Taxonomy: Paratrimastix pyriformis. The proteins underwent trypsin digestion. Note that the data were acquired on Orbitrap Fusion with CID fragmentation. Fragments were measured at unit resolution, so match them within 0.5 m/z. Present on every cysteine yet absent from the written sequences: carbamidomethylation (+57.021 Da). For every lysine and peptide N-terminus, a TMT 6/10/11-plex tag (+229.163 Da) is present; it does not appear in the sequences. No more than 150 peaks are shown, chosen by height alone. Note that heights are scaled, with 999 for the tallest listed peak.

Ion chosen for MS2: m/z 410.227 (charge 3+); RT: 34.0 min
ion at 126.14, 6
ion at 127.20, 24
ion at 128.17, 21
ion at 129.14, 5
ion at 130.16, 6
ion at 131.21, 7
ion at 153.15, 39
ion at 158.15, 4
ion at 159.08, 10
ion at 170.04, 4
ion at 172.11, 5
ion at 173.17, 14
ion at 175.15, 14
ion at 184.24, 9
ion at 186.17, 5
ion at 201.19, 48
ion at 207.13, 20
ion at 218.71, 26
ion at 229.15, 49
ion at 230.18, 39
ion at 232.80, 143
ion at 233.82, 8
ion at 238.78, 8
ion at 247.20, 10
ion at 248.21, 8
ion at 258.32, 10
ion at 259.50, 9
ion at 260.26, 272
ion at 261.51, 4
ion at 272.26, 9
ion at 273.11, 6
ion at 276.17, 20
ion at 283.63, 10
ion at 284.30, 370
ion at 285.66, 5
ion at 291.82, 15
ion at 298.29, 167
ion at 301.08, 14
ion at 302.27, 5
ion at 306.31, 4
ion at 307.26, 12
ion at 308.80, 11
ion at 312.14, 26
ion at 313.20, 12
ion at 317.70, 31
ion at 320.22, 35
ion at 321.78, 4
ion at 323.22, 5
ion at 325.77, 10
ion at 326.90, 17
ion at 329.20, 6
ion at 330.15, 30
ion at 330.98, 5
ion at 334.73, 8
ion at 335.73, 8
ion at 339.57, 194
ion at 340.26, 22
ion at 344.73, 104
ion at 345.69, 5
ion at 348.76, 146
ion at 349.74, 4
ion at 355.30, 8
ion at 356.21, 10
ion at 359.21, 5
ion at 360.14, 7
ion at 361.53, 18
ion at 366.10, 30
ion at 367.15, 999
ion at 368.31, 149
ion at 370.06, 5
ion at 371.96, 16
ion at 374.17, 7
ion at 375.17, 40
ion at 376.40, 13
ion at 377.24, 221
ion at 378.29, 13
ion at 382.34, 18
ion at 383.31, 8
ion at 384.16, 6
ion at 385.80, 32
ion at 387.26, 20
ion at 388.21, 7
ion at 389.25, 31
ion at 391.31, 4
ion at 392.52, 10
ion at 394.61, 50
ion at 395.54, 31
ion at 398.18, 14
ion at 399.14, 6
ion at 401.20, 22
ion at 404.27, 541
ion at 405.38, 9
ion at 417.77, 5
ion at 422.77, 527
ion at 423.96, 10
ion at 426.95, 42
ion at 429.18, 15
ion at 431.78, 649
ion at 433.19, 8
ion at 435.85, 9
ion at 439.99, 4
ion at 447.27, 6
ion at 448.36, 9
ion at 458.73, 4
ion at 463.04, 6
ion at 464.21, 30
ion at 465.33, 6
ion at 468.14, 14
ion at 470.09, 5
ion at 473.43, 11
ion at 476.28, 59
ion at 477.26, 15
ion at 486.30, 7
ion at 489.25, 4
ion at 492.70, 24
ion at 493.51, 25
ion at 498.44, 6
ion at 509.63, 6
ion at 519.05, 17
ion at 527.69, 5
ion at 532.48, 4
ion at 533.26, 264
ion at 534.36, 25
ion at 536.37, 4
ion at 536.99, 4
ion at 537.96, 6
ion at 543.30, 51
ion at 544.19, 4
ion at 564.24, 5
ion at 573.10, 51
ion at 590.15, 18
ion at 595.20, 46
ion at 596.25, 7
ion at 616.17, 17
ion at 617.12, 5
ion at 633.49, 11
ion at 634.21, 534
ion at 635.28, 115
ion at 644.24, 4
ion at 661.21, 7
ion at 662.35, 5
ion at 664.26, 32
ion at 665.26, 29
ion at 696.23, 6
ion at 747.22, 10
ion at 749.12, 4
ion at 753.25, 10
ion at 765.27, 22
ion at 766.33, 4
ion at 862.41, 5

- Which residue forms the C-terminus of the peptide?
  It is arginine (R).

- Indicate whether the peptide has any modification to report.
  No modification to report.

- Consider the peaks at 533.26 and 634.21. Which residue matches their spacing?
  They sit 100.95 apart, and that matches threonine (T) (residue mass 101.05).

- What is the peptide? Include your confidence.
  HPMTGVTTR (almost certain)

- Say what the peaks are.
  476.28 [y4+] | 533.26 [y5+] | 634.21 [y6+] | 317.70 [y6++] | 765.27 [y7+] | 431.78 [y8++] | 367.15 [b1+] | 464.21 [b2+] | 232.80 [b2++] | 595.20 [b3+] | 298.29 [b3++] | 348.76 [b4++] | 426.95 [b6++] | 422.77 [y8-H2O++] | 339.57 [b4-H2O++] | 377.24 [y3+ or b5++] | 404.27 [precursor-H2O+++] | 368.31 [b1+ iso1] | 465.33 [b2+ iso1] | 477.26 [y4+ iso1] | 534.36 [y5+ iso1] | 596.25 [b3+ iso1] | 635.28 [y6+ iso1] | 766.33 [y7+ iso1]